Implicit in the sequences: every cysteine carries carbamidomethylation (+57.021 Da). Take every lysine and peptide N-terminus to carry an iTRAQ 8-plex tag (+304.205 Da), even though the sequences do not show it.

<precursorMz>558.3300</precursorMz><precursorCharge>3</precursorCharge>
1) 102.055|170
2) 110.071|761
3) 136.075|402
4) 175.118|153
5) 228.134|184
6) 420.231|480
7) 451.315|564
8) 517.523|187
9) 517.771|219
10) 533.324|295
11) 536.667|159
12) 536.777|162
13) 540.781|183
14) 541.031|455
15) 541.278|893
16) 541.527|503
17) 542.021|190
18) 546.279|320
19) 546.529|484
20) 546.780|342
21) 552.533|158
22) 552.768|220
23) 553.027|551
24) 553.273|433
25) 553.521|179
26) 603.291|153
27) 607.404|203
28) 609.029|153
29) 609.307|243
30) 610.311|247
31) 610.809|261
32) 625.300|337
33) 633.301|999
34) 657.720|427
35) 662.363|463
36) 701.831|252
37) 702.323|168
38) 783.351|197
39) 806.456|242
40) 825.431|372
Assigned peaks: {"Imm-E": 102.055, "y1": 451.315, "y3": 607.404, "b5": 806.456}
Proposed peptides: {"TEASLLM(+15.99)GVK": "90%"}
Modifications: oxidation on M7 | Formula: C59[13C]14H129N17[15N]2O22S | Calculated mass: 1671.9691 Da | Error: -0.5 ppm | Explained intensity: 9% | Species: Phaeodactylum tricornutum

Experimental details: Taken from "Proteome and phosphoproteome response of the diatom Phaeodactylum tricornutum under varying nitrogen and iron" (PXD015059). The sample was obtained from Phaeodactylum tricornutum. Experimental condition: material: cells. Proteins were cut into peptides with trypsin. The mass spectrometer was LTQ Orbitrap Velos.